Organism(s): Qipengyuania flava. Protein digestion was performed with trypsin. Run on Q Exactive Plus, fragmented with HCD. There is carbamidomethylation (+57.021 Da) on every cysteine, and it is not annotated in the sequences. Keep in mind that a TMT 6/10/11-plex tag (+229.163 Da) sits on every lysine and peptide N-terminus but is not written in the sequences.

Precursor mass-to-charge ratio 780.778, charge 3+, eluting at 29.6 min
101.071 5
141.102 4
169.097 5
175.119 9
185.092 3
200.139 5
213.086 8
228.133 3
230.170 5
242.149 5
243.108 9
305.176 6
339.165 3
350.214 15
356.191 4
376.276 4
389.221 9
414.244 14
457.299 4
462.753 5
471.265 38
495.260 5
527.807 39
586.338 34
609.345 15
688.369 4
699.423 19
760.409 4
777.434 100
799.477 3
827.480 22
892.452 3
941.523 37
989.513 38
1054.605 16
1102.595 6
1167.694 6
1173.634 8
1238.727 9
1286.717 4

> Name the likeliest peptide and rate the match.
VGAELQNLLALPDPAPTVHR (secure)

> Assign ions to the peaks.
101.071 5 immonium Q
141.102 4 int(PA-28)
169.097 5 int(PA)
175.119 9 y1
185.092 3 int(PD-28)
200.139 5 int(NL-28)
213.086 8 int(PD)
228.133 3 int(NL)
230.170 5 intact tag
242.149 5 int(LQ)
243.108 9 int(QN)
305.176 6 y5^2
339.165 3 n/a
350.214 15 n/a
356.191 4 int(LQN)
376.276 4 n/a
389.221 9 y7^2
414.244 14 n/a
457.299 4 b3
462.753 5 n/a
471.265 38 n/a
495.260 5 y9^2
527.807 39 n/a
586.338 34 b4
609.345 15 y5
688.369 4 n/a
699.423 19 b5
760.409 4 y7-17
777.434 100 y7
799.477 3 n/a
827.480 22 b6
892.452 3 n/a
941.523 37 b7
989.513 38 y9
1054.605 16 b8
1102.595 6 y10
1167.694 6 b9
1173.634 8 y11
1238.727 9 b10
1286.717 4 y12

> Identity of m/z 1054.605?
You are looking at b8 at m/z 1054.605, which corresponds to the first 8 residues (VGAELQNL), charge 1+.